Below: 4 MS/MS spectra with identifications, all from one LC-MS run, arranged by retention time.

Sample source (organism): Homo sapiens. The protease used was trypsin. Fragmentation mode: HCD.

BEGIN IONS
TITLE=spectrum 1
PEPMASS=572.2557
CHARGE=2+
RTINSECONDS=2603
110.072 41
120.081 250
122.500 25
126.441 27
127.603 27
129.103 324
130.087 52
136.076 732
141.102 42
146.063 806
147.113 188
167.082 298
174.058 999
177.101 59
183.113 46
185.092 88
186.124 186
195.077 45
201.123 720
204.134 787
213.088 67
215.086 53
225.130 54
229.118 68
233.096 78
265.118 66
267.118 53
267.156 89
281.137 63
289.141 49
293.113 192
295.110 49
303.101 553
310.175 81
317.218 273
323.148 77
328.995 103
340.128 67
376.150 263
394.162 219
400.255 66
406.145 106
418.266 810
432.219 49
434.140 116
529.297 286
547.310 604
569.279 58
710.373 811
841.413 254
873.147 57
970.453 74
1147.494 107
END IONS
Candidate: [+42.0106]-MEMYETLGK - 99%
Ion assignments:
| m/z | ion |
|---|---|
| 129.103 | y1-H2O |
| 130.087 | y1-NH3 |
| 136.076 | imm(Y) |
| 146.063 | a1 |
| 147.113 | y1 |
| 174.058 | b1 |
| 186.124 | y2-H2O |
| 201.123 | y4-NH3++ |
| 204.134 | y2 |
| 265.118 | int(YE-CO) |
| 267.118 | int(MY-CO) |
| 293.113 | int(YE) |
| 295.110 | int(MY) |
| 303.101 | b2 |
| 317.218 | y3 |
| 376.150 | int(YET-H2O) |
| 394.162 | int(YET) |
| 400.255 | y4-H2O |
| 406.145 | a3 |
| 418.266 | y4 |
| 434.140 | b3 |
| 529.297 | y5-H2O |
| 547.310 | y5 |
| 710.373 | y6 |
| 841.413 | y7 |
| 970.453 | y8 |

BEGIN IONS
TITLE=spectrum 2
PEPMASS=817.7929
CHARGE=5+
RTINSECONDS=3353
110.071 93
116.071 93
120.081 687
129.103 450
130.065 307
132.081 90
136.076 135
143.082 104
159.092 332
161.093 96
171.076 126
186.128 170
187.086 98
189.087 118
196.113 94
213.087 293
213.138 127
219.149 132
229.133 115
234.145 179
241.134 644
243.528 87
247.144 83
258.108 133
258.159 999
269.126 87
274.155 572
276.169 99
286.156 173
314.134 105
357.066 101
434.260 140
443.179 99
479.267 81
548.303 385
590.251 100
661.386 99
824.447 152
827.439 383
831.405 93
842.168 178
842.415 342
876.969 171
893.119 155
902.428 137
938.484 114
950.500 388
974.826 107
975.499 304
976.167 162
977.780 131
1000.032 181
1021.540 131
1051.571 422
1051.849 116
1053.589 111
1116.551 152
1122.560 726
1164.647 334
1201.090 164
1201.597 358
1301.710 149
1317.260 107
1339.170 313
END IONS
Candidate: WVSTSC[+57.0215]PDTEFVFKGDDDVFVNTHHILNYLNSLSK - 90%
Ion assignments:
| m/z | ion |
|---|---|
| 110.071 | imm(H) |
| 120.081 | imm(F) |
| 129.103 | y1-H2O |
| 136.076 | imm(Y) |
| 159.092 | imm(W) |
| 161.093 | int(ST-CO) |
| 171.076 | int(ST-H2O) |
| 189.087 | int(ST) |
| 213.087 | int(PD) |
| 219.149 | int(FV-CO) |
| 234.145 | y2 |
| 247.144 | int(FV) |
| 258.159 | a2 |
| 276.169 | int(FK) |
| 286.156 | b2 |
| 314.134 | int(PDT) |
| 434.260 | y4 |
| 548.303 | y5 |
| 661.386 | y6 |
| 824.447 | y7 |
| 827.439 | y14++ |
| 876.969 | y15++ |
| 938.484 | y8 |
| 950.500 | y16++ |
| 974.826 | y25+++ |
| 1000.032 | y17++ |
| 1051.571 | y9 |
| 1164.647 | y10 |
| 1201.090 | y21++ |
| 1201.597 | y21++ iso1 |
| 1301.710 | y11 |

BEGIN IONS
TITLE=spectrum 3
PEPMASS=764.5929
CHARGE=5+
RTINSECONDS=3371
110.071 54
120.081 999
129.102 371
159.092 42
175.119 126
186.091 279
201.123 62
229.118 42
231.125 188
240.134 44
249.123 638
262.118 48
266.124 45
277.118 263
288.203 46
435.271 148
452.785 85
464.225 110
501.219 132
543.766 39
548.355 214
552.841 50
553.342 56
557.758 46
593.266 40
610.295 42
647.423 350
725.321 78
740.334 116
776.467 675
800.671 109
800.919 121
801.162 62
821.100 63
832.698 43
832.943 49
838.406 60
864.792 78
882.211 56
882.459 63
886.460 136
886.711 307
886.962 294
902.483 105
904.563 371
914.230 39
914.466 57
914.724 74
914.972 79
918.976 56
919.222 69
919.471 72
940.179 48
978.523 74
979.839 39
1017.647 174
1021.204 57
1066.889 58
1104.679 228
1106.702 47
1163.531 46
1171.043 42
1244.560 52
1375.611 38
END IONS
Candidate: FESEKHQDILMWNYRDTFFNLSLKEVLFLR - 99%
Ion assignments:
| m/z | ion |
|---|---|
| 110.071 | imm(H) |
| 120.081 | imm(F) |
| 159.092 | imm(W) |
| 175.119 | y1 |
| 201.123 | int(LS) |
| 229.118 | int(DI) |
| 249.123 | a2 |
| 262.118 | int(FN) |
| 266.124 | int(HQ) |
| 277.118 | b2 |
| 288.203 | y2 |
| 435.271 | y3 |
| 452.785 | y7++ |
| 501.219 | b8++ |
| 548.355 | y4 |
| 552.841 | y9++ |
| 553.342 | y9++ iso1 |
| 557.758 | b9++ |
| 647.423 | y5 |
| 740.334 | b6-H2O |
| 776.467 | y6 |
| 821.100 | y19+++ |
| 864.792 | y20+++ |
| 902.483 | y21+++ |
| 904.563 | y7 |
| 940.179 | y22+++ |
| 978.523 | y23+++ |
| 1017.647 | y8 |
| 1021.204 | y24+++ |
| 1066.889 | y25+++ |
| 1104.679 | y9 |
| 1171.043 | b18++ |

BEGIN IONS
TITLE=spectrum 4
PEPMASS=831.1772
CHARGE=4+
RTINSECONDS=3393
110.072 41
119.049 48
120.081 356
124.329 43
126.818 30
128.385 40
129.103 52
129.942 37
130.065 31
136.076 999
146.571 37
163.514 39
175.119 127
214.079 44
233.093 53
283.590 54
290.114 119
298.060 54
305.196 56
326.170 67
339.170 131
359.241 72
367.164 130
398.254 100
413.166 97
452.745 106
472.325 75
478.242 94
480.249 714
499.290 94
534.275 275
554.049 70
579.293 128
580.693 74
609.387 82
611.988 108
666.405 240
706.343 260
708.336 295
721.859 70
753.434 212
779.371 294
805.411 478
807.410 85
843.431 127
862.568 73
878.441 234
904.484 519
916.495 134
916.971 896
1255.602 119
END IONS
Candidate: [+42.0106]-YYIPEVVYSGLYPPYAGGGGFLYSGHLALR - 90%
Ion assignments:
| m/z | ion |
|---|---|
| 110.072 | imm(H) |
| 120.081 | imm(F) |
| 136.076 | imm(Y) |
| 175.119 | y1 |
| 305.196 | y5++ |
| 326.170 | int(PEV) |
| 359.241 | y3 |
| 472.325 | y4 |
| 579.293 | y17+++ |
| 609.387 | y5 |
| 666.405 | y6 |
| 708.336 | b5 |
| 753.434 | y7 |
| 916.495 | y8 |
| 916.971 | y18++ |